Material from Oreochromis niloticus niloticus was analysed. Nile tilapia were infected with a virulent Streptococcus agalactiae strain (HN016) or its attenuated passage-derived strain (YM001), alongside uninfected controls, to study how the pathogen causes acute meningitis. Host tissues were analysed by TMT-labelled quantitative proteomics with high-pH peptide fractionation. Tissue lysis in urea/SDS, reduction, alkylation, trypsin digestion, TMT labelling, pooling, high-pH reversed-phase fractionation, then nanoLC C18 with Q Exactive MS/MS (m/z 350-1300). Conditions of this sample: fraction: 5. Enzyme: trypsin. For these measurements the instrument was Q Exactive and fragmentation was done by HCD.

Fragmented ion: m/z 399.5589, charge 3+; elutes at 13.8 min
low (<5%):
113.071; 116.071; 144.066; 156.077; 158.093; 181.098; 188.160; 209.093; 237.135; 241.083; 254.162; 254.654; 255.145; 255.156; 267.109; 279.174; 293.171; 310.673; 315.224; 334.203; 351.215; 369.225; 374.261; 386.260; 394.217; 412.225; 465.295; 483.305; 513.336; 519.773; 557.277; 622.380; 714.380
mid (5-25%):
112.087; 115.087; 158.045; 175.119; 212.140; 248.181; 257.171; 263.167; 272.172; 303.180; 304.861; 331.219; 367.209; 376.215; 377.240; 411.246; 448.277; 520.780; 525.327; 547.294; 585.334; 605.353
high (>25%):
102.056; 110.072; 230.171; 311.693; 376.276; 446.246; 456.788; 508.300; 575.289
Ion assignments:
311.693 → y5++
446.246 → b2+
230.171 → whole tag
575.289 → b3+
102.056 → immonium E
508.300 → y4-NH3+
547.294 → a3+
175.119 → y1+
303.180 → y5-NH3++
263.167 → y4++
525.327 → y4+
272.172 → y2+
367.209 → y6-H2O++
376.215 → y6++
112.087 → immonium R-NH3
605.353 → y5-NH3+
331.219 → b1+
411.246 → y3-NH3+
255.145 → y2-NH3+
254.162 → y2-H2O+
622.380 → y5+
254.654 → y4-NH3++
158.093 → y1-NH3+
351.215 → int PPR
557.277 → b3-H2O+
Sequence: [TMT6plex]-TDEPPRPR - 99%
Calculated monoisotopic mass: 1195.6512 Da
Precursor mass error: +3.0 ppm
Intensity explained: 59%
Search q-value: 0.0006
Protein: Mucin-17 (prr36a, A0A669CK20)